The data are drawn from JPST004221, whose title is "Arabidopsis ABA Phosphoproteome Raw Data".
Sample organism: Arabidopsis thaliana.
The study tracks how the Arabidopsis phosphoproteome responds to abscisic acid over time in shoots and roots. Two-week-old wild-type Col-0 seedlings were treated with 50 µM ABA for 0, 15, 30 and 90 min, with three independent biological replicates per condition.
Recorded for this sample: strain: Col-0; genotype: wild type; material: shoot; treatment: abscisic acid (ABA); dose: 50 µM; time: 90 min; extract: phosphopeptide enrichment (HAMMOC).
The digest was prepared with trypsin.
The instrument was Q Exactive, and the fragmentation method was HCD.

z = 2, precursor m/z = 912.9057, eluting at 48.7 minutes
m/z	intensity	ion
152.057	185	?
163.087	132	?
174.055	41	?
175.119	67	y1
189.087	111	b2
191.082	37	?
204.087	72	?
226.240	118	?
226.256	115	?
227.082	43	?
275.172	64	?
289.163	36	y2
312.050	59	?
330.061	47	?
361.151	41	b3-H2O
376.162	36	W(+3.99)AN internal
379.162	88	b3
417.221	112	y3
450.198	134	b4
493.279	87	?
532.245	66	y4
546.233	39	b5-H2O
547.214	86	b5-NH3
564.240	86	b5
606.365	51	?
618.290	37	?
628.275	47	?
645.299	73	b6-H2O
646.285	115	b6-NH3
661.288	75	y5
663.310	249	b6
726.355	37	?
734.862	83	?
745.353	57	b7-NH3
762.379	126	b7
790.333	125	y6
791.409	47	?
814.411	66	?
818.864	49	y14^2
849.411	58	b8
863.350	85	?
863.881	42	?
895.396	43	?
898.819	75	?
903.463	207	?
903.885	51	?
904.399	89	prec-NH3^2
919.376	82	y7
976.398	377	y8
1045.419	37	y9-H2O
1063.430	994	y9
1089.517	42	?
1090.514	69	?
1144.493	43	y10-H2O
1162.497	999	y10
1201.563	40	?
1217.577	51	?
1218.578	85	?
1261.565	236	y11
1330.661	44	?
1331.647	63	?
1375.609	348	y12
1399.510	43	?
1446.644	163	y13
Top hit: STW(+3.99)ANVVSGEEEDQNR - 0.90
Modified residues: oxidation to kynurenine on W3; Mass error: +2.5 ppm; Share of listed intensity explained: 69%; Bonds covered: 14 of 15; Precursor neutral mass: 1823.797 Da; Residues the ladder does not order: S1-T2